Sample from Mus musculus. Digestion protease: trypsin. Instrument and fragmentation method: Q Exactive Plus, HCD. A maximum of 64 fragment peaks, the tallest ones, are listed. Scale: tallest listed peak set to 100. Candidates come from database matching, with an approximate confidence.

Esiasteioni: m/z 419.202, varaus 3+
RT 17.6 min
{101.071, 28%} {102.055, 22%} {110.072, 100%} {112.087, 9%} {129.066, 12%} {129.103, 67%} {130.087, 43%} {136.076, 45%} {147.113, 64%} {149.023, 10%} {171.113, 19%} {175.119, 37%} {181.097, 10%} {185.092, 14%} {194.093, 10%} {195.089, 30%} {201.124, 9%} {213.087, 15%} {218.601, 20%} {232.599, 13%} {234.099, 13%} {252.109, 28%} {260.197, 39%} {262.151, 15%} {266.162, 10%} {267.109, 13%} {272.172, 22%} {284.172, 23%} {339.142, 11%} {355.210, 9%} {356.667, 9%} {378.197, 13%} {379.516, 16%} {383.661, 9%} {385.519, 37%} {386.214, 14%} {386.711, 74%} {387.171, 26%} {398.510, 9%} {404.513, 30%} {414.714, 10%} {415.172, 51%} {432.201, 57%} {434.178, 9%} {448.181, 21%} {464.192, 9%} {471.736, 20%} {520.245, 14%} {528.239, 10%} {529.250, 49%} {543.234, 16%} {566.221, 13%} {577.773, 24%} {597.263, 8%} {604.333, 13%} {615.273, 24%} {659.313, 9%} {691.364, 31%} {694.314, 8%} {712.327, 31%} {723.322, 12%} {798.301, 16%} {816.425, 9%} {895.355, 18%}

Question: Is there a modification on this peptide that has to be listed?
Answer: Negative.

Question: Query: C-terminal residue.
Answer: K, that is, lysine.

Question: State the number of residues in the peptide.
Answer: It has 12 residues.

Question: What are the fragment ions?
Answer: 147.113 -> y_1; 260.197 -> y_2; 604.333 -> y_5; 691.364 -> y_6; 414.714 -> y_7++; 471.736 -> y_9++; 529.250 -> y_10++; 577.773 -> y_11++; 385.519 -> y_11+++; 129.103 -> y_1-H2O; 130.087 -> y_1-NH3; 520.245 -> y_10-H2O++; 181.097 -> b_2-H2O; 171.113 -> a_2; 339.142 -> GGHS internal; 464.192 -> PDGGH internal; 101.071 -> immonium Q; 102.055 -> immonium E; 110.072 -> immonium H

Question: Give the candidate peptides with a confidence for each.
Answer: TPDGGHSSQEIK [firm, 99%]
Likely interfering peptide: HGGYQPSDEHK, charge 3, m/z 418.85; its peaks: 195.089 -> b_2; 252.109 -> b_3; 284.172 -> y_2; 415.172 -> b_4; 528.239 -> y_4; 543.234 -> b_5; 615.273 -> y_5; 712.327 -> y_6